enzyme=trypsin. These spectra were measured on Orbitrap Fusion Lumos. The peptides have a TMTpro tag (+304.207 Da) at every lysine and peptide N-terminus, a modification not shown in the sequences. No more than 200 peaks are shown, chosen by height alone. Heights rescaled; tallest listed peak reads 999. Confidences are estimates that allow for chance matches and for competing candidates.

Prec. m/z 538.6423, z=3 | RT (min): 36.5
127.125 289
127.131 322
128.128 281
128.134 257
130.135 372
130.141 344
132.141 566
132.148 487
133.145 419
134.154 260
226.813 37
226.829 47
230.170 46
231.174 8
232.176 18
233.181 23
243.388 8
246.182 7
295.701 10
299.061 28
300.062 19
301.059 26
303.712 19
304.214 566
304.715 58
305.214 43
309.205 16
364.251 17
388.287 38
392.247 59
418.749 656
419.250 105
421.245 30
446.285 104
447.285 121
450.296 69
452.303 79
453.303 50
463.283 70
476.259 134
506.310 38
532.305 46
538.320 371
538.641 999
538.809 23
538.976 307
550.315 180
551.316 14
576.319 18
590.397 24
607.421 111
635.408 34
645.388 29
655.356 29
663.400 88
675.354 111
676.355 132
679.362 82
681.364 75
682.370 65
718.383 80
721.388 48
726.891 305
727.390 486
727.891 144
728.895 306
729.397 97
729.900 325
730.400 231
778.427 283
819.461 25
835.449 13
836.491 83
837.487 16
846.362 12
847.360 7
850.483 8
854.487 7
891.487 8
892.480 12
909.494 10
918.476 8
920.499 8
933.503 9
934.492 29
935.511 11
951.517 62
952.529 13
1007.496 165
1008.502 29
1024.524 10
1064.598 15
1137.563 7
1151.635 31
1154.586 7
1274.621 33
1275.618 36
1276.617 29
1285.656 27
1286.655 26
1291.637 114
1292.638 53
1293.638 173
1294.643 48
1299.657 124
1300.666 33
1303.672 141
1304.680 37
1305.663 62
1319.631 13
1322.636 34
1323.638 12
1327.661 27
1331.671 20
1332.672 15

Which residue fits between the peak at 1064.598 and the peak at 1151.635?
A residue mass of 87.032, that of serine (S), matches the observed gap of 87.037.

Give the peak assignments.
607.421 y2 +KR
304.214 y2++
836.491 y5 +GGD
418.749 y5++
951.517 y6 +N(deam)
476.259 y6++
1064.598 y7 +L
1151.635 y8 +S
576.319 y8++
392.247 b1 +S
463.283 b2 +A
550.315 b3 +S
663.400 b4 +L
778.427 b5 +N(deam)
835.449 b6 +G
1007.496 b8 +GD
590.397 y2-NH3
295.701 y2-NH3++
819.461 y5-NH3
933.503 y6-H2O
934.492 y6-NH3
532.305 b3-H2O
645.388 b4-H2O
364.251 a1
635.408 a4
538.641 parent+++
305.214 tag ion
127.125 reporter ion
127.131 reporter ion
128.128 reporter ion
128.134 reporter ion
130.135 reporter ion
130.141 reporter ion
132.141 reporter ion
132.148 reporter ion
133.145 reporter ion
134.154 reporter ion
304.715 y2++ M+1
419.250 y5++ M+1
538.976 parent+++ M+1
551.316 b3 M+1
837.487 y5 M+1
1008.502 b8 M+1

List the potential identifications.
SASLN(deam)GGDKR
Posterior probability: 99%

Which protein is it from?
General secretory pathway protein K (Bd1587, Q6MMN9), residues 180 to 189.

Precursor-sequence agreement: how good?
We calculate m/z 538.6416, so the error is +1.3 ppm.

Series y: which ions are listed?
y2, y5, y6, y7 and y8.